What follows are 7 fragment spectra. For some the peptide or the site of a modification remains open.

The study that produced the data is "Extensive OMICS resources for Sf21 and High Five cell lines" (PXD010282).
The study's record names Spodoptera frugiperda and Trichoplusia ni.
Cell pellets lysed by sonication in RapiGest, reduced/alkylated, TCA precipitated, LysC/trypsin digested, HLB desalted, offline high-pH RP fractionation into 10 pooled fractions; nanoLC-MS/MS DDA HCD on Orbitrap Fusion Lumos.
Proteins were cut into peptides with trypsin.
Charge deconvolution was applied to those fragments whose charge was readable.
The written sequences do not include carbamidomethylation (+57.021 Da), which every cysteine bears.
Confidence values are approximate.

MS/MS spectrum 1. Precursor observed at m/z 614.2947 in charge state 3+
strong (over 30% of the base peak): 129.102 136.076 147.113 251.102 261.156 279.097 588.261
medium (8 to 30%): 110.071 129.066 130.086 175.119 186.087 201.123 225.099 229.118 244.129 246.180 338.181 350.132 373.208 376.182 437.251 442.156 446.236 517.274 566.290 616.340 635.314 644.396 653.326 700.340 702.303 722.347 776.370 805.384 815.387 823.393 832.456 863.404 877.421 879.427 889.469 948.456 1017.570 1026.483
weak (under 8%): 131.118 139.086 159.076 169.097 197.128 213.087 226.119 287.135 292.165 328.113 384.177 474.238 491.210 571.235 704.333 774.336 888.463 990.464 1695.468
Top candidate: HSLVESSTGQINPDN(+0.98)NK
Confidence: 95%
Lower-ranked matches: none
Chemical formula: C75H121N23O31; Precursor neutral mass: 1839.862 Da; Order not shown by the fragments: H1-S2, S7-Q10
Ions assigned: y1 = 147.113, y2 = 261.156, y3 = 376.182, y4 = 491.210, y5 = 588.261, y6 = 702.303, y7 = 815.387, b2 = 225.099, b3 = 338.181, b4 = 437.251, b5 = 566.290, b6 = 653.326, b10 = 1026.483, y1-18 = 129.102, y1-17 = 130.086, y2-17 = 244.129, y5-17 = 571.235, b6-18 = 635.314, b7-18 = 722.347, b8-18 = 823.393, int. TGQ = 287.135, int. PDN(+0.98) = 328.113, int. NPDN(+0.98) = 442.156, imm H = 110.071

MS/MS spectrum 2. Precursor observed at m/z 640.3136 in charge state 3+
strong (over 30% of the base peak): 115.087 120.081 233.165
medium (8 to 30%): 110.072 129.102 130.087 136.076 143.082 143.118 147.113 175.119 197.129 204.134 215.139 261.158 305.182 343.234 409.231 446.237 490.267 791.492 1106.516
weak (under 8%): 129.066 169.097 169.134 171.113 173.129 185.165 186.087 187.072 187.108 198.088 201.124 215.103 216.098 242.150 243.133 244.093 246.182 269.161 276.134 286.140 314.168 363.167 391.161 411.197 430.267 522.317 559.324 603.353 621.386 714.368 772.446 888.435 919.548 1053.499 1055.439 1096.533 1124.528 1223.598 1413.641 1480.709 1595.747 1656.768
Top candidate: FLELAMDHADDDISPVK with an M+3 precursor
Confidence: 99%
Lower-ranked matches: none
Chemical formula: C84H130N20O29S; Precursor neutral mass: 1917.919 Da (M+3 peak); Order not shown by the fragments: F1-L2, E3-L4, A5-D7, H8-A9, D10-I13
Ions assigned: y1 = 147.113, y2 = 246.182, y3 = 343.234, y4 = 430.267, y8 = 888.435, y10 = 1096.533, y13 = 1413.641, b2 = 261.158, y1-18 = 129.102, y1-17 = 130.087, a2 = 233.165, imm H = 110.072, imm F = 120.081

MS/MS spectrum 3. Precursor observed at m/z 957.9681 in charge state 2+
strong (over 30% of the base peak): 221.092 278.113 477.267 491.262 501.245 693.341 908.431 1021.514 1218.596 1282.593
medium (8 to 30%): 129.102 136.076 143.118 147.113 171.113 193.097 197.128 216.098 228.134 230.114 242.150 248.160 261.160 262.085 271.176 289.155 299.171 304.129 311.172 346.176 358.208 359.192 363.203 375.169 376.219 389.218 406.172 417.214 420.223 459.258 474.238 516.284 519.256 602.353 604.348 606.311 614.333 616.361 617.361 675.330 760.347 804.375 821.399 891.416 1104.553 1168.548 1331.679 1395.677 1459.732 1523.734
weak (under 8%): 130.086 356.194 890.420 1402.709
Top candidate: GYGLGAINM(+15.99)ISQSETQTK with an M+1 precursor
Confidence: 99%
Lower-ranked matches: none
Chemical formula: C80H132N22O30S; Precursor neutral mass: 1913.922 Da (M+1 peak); Order not shown by the fragments: G1-Y2, G5-A6
Ions assigned: y1 = 147.113, y2 = 248.160, y3 = 376.219, y4 = 477.267, y5 = 606.311, y6 = 693.341, y7 = 821.399, y8 = 908.431, y9 = 1021.514, y10 = 1168.548, y11 = 1282.593, y12 = 1395.677, y14 = 1523.734, b2 = 221.092, b3 = 278.113, b6 = 519.256, y1-18 = 129.102, y1-17 = 130.086, y3-18 = 358.208, y3-17 = 359.192, y4-18 = 459.258, y6-18 = 675.330, y7-17 = 804.375, y8-18 = 890.420, y10-64 = 1104.553, y11-64 = 1218.596, y12-64 = 1331.679, y13-64 = 1402.709, y14-64 = 1459.732, b6-18 = 501.245, b7-18 = 614.333, a2 = 193.097, a6 = 491.262, int. GL-28 = 143.118, int. GL = 171.113, int. SQ = 216.098, int. IN = 228.134, int. TQ = 230.114, int. LGA = 242.150, int. NM(+15.99) = 262.085, int. AIN = 299.171, int. GAIN = 356.194, int. INM(+15.99) = 375.169, imm Y = 136.076, y8-18 iso1 = 891.416

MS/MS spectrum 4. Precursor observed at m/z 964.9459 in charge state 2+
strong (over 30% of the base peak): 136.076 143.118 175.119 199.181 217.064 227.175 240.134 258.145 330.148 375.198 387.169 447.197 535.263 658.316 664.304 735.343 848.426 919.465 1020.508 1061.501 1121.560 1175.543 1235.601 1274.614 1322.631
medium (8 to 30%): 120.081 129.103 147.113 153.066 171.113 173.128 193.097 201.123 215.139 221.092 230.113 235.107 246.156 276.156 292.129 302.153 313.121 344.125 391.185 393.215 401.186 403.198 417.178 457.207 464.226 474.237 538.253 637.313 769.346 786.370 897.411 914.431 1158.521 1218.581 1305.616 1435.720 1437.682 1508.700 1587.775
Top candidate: ILITQM(+15.99)DDDDNVFDEK with an M+2 precursor
Confidence: 80%
Lower-ranked matches: other (confidence 20%)
Precursor neutral mass: 1927.877 Da (M+2 peak)
Ions assigned: y1 = 147.113, y2 = 276.156, y3 = 391.185, y4 = 538.253, y5 = 637.313, b2 = 227.175, b9 = 1061.501, y1-18 = 129.103, y2-18 = 258.145, a2 = 199.181, imm F = 120.081

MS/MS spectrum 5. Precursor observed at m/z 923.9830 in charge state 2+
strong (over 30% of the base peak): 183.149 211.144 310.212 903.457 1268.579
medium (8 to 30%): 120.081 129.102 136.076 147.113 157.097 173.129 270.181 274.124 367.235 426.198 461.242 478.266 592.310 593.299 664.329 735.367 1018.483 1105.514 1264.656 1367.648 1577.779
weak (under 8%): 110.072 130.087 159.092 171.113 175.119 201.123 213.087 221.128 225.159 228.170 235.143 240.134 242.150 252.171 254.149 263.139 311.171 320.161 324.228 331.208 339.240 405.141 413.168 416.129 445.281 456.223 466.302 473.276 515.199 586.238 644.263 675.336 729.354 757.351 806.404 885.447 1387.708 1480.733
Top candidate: GVLPIVYSDPAAADW(+31.99)LK
Confidence: 90%
Lower-ranked matches: none
Chemical formula: C86H131N19O26; Precursor neutral mass: 1845.951 Da; Order not shown by the fragments: G1-V2, A13-D14, W15-L16
Ions assigned: y1 = 147.113, y3 = 478.266, y5 = 664.329, y6 = 735.367, y7 = 806.404, y8 = 903.457, y9 = 1018.483, y10 = 1105.514, y11 = 1268.579, y12 = 1367.648, y13 = 1480.733, y14 = 1577.779, b2 = 157.097, b3 = 270.181, b4 = 367.235, y1-17 = 130.087, y3-17 = 461.242, y8-18 = 885.447, b3-18 = 252.171, a2 = 129.102, a4 = 339.240, int. LP-28 = 183.149, int. LP = 211.144, int. DP = 213.087, int. VY-28 = 235.143, int. PAA = 240.134, int. VY = 263.139, int. VLP = 310.212, int. PAAA = 311.171, int. LPI = 324.228, int. ADW(+31.99) = 405.141, int. PAAAD = 426.198, int. PIVY = 473.276, int. PAAADW(+31.99) = 644.263, int. PIVYSD = 675.336, imm Y = 136.076, imm W = 159.092

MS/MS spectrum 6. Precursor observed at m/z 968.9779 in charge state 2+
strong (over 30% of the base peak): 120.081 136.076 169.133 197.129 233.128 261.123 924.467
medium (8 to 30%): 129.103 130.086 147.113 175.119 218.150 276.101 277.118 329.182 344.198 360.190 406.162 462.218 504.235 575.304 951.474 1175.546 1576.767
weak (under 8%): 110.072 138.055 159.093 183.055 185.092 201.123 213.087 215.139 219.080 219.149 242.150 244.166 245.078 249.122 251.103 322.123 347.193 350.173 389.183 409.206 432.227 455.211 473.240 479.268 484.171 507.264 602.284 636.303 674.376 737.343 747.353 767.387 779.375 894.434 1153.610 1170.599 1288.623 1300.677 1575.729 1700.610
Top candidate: YPVFEEFVSYVLDEAK with an M+2 precursor
Confidence: 99%
Lower-ranked matches: none
Chemical formula: C93H131N17O28; Precursor neutral mass: 1935.941 Da (M+2 peak); Order not shown by the fragments: Y1-P2, F7-V8, S9-Y10
Ions assigned: y1 = 147.113, y2 = 218.150, y3 = 347.193, y4 = 462.218, y5 = 575.304, y6 = 674.376, y8 = 924.467, y10 = 1170.599, b2 = 261.123, b3 = 360.190, b4 = 507.264, b5 = 636.303, y1-18 = 129.103, y1-17 = 130.086, y2-17 = 201.123, y3-18 = 329.182, y13-18(2+) = 779.375, a2 = 233.128, a4 = 479.268, int. PV-28 = 169.133, int. PV = 197.129, int. DE = 245.078, int. FE-28 = 249.122, int. SY = 251.103, int. FE = 277.118, int. PVF = 344.198, int. VSY = 350.173, int. FEE = 406.162, int. PVFE = 473.240, int. PVFEE = 602.284, imm F = 120.081, imm Y = 136.076

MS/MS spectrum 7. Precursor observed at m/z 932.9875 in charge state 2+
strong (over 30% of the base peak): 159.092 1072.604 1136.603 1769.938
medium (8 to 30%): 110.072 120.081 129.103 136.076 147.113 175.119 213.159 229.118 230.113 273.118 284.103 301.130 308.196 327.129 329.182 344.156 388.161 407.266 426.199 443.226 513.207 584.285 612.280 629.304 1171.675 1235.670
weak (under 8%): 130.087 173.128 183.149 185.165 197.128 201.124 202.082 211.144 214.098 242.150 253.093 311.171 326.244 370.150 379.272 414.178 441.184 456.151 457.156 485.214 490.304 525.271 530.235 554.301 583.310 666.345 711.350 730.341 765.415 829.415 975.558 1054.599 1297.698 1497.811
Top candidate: WNSAAVVPPIVM(+15.99)STTFK with an M+1 precursor
Confidence: 99%
Lower-ranked matches: none
Chemical formula: C86H134N20O24S; Precursor neutral mass: 1863.960 Da (M+1 peak); Order not shown by the fragments: W1-N2, P8-I10, S13-F16
Ions assigned: y1 = 147.113, y5 = 583.310, y6 = 730.341, y7 = 829.415, y10 = 1136.603, y11 = 1235.670, b2 = 301.130, b3 = 388.161, b5 = 530.235, b6 = 629.304, y1-18 = 129.103, y1-17 = 130.087, y6-64 = 666.345, y7-64 = 765.415, y9-64 = 975.558, y10-64 = 1072.604, y11-64 = 1171.675, b2-17 = 284.103, b3-18 = 370.150, b4-18 = 441.184, b5-17 = 513.207, b6-17 = 612.280, b7-17 = 711.350, int. SAA = 230.113, int. AAV = 242.150, int. NSA = 273.118, int. PPI = 308.196, int. SAAV = 329.182, int. NSAA = 344.156, int. VPPI = 407.266, int. PPIVM(+15.99) = 554.301, imm F = 120.081, imm W = 159.092